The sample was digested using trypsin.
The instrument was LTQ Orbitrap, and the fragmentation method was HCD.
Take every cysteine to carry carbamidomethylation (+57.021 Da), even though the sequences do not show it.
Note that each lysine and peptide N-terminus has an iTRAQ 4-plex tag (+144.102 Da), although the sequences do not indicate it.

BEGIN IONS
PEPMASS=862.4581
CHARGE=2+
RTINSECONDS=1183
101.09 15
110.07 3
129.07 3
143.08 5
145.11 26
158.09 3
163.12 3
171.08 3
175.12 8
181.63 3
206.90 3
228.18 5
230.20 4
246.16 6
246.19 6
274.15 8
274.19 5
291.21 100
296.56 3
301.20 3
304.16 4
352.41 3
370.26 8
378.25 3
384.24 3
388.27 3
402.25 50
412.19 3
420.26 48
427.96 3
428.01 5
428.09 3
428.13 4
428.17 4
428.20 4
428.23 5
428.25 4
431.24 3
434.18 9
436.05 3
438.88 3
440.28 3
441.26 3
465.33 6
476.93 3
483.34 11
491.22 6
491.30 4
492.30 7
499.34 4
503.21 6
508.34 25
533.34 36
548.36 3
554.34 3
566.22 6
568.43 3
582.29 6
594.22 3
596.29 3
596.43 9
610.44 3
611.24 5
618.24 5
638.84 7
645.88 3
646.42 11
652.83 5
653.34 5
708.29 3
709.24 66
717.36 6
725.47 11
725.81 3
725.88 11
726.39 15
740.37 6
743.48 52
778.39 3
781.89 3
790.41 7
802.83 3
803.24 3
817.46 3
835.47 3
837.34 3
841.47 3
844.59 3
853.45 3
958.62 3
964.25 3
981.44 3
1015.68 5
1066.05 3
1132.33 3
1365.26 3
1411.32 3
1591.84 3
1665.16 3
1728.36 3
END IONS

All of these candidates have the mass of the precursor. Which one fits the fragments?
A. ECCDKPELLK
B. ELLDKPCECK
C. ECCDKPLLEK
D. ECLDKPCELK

(C)
Counting the matched b and y ions gives 14 for A, 4 for B, 18 for C and 8 for D.

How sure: 99%
Fragment assignments: y1 = 291.21 | b4 = 709.24 | y5 = 743.48 | y2-H2O = 402.25 | y2 = 420.26 | y3 = 533.34 | cleaved tag = 145.11 | y6++ = 508.34 | y9++ M+1 = 726.39 | int(KPL) = 483.34 | y9++ = 725.88 | y5-H2O = 725.47 | y4 = 646.42 | int(KPLL) = 596.43 | b2 = 434.18 | int(KP) = 370.26 | b1 = 274.15 | b9++ = 717.36 | a1 = 246.16 | a3 = 566.22 | b5++ = 491.22 | b8++ M+1 = 653.34 | y6 = 1015.68 | b8++ = 652.83 | y1-NH3 = 274.19 | y6-H2O++ = 499.34 | y8++ = 645.88 | parent-H2O++ = 853.45 | int(CCDK) = 708.29 | b5 = 981.44 | b3 = 594.22 | b7++ = 596.29